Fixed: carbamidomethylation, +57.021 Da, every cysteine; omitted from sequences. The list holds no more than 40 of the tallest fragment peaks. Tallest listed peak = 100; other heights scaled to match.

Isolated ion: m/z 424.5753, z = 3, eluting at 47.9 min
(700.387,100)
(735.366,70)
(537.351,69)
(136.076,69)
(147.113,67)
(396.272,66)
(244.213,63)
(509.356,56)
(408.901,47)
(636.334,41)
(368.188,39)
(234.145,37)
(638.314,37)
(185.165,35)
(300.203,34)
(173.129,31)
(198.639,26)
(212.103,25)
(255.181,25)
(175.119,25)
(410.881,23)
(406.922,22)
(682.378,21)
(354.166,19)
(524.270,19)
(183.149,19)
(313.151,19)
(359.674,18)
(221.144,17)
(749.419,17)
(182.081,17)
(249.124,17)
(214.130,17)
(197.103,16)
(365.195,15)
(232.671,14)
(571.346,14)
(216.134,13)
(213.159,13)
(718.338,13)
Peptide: GRPILPNTFEK
Confidence: 0.99
Precursor mass error: +0.5 ppm | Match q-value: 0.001 | Measured neutral mass: 1270.704 Da | Residues the ladder does not order: G1-R2, P3-L5, T8-E10
Annotation: y6 = 735.37; b5 = 537.35; y1 = 147.11; a5 = 509.36; y6++ = 368.19; y5 = 638.31; y4 = 524.27; PNT internal = 313.15; y6-NH3++ = 359.67; b2 = 214.13; b2-NH3 = 197.10; y6-NH3 = 718.34

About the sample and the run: Organism of origin: Entamoeba histolytica HM-1:IMSS. Recorded for this sample: strain: HM-1:IMSS; material: trophozoites; genotype: HA-EhRacM overexpression; treatment: DSP crosslinking; medium: BIS medium; extract: anti-HA co-immunoprecipitation eluate. Proteins were digested with trypsin. Acquisition instrument: Orbitrap Fusion Lumos.